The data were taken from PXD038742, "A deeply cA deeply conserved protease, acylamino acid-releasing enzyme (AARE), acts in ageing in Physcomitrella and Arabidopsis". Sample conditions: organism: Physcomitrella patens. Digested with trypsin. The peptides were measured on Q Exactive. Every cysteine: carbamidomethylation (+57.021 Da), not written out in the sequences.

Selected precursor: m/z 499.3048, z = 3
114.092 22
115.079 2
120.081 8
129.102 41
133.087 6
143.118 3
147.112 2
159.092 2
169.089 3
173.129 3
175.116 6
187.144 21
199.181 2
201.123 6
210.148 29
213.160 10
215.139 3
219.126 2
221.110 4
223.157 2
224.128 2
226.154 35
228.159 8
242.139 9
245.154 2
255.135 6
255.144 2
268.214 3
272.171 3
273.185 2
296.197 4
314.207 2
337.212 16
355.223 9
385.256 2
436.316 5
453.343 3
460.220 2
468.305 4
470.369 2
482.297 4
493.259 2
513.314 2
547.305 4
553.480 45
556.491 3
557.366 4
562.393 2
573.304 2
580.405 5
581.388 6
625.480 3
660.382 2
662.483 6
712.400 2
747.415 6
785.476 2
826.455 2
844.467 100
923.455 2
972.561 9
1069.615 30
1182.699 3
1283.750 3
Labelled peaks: y2 +PR 272.171, y3 +L 385.256, y4 +Q 513.314, y5 +F 660.382, y6 +S 747.415, y7 +P 844.467, y8 +K 972.561, y9 +P 1069.615, y10 +L 1182.699, y11 +T 1283.750, b2 +LV 213.160, b3 +T 314.207, y2-NH3 255.144, y7-H2O 826.455, b3-H2O 296.197, internal PSFQ 460.220, internal PSFQL 573.304, imm F 120.081
Best candidate: LVTLPKPSFQLPR
Estimated confidence: 99%
Chemical formula: C71H118N18O17; Calculated mass: 1494.8922 Da; Precursor mass error: +0.2 ppm; Share of listed intensity explained: 35%; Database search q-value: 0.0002; Stretches of unproven order: L1-V2, P12-R13